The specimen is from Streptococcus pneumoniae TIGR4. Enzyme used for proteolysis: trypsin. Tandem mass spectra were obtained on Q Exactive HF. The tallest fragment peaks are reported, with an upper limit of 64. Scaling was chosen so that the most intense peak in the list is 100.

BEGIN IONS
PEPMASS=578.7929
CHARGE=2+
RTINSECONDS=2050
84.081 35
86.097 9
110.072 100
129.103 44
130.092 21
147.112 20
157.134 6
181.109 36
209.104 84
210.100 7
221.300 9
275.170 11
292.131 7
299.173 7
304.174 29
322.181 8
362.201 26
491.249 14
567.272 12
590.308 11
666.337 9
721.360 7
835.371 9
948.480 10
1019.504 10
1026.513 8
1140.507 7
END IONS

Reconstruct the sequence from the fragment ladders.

With a charge of 2+, the precursor at m/z 578.7929 amounts to 1155.571 Da as a neutral molecule.

The y ladder begins at 19.018 (water plus a proton) and is read from the C-terminus:
y1 147.112: +128.094 = K
y 275.170: +128.058 = a gap, perhaps Q, or A + G
y 362.201: +87.031 = S
y 491.249: +129.048 = E
y 590.308: +99.059 = V
y 721.360: +131.052 = M
y 948.480: +227.120 = a gap, perhaps A + R, or L/I + N, or Q + V
y 1019.504: +71.024 = A
Subtracting the last y ion from MH+: 137.07 = H

Starting from a proton (1.007), the b series reads from the N-terminus:
b2 209.104: +208.097 = a gap, perhaps A + H
b3 322.181: +113.077 = L/I
b5 567.272: +245.091 = a gap, perhaps M + N
b6 666.337: +99.065 = V

Given the precursor mass, the b ion at 322.181 and the y ion at 721.360 break bonds that are 114.04 apart: N

These steps get as far as HALNMVES(128.058 Da)K, leaving the gaps open. L is written for L/I.

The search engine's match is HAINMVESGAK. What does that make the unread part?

GA accounts for the 128.058 gap (calc. 128.059).
The peptide's calculated mass is 1155.571 Da.

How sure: 99%
Peak identities: y1 (147.11), y3 (275.17), y4 (362.20), y5 (491.25), y6 (590.31), y7 (721.36), y9 (948.48), y10 (1019.50), b2 (209.10), b3 (322.18), b5 (567.27), b6 (666.34), y1-H2O (129.10), b3-H2O (304.17), a2 (181.11), internal AIN (299.17), immonium K-NH3 (84.08), immonium L/I (86.10), immonium H (110.07)